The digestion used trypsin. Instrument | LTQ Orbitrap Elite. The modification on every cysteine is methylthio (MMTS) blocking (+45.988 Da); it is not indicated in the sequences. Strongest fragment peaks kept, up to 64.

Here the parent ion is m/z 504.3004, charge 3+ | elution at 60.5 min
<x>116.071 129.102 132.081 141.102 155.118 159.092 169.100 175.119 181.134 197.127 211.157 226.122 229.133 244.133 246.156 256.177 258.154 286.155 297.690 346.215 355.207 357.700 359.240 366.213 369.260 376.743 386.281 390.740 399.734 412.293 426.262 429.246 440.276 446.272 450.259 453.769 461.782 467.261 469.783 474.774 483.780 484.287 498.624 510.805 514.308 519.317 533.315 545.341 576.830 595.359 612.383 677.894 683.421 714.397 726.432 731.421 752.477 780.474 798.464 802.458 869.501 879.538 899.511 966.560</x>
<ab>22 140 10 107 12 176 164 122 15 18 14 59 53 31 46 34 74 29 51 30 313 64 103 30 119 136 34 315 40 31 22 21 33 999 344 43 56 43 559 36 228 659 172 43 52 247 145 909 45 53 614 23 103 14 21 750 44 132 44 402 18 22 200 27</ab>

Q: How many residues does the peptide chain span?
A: The peptide has 13 residues.

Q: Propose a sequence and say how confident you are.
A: RVLDKPAWVSIAR (prob. 0.99)

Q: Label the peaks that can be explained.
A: 159.092 imm. W, 175.119 y1, 229.133 y2-NH3, 246.156 y2, 256.177 b2, 286.155 internal WV, 297.690 b5-H2O^2+, 346.215 b6-H2O^2+, 357.700 y6-NH3^2+, 359.240 y3, 366.213 y6^2+, 369.260 b3, 390.740 b7^2+, 429.246 y4-NH3, 446.272 y4, 450.259 y8^2+, 467.261 b4-NH3, 474.774 b8-H2O^2+, 483.780 b8^2+, 484.287 b4, 498.624 prec-NH3^3+, 514.308 y9^2+, 533.315 b9^2+, 545.341 y5, 576.830 b10^2+, 595.359 b5-NH3, 612.383 b5, 677.894 y12^2+, 714.397 y6-NH3, 731.421 y6, 752.477 a7, 780.474 b7, 802.458 y7, 899.511 y8, 966.560 b8

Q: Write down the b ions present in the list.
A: b2, b3, b4, b5, b7, b8, b9 and b10.

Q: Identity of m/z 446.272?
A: The ion y4 gives the peak at m/z 446.272; it corresponds to the last 4 residues (SIAR), charge 1+.

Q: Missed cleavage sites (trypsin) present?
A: 1: after R1.

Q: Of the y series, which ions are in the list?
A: y1, y2, y3, y4, y5, y6, y7, y8, y9 and y12.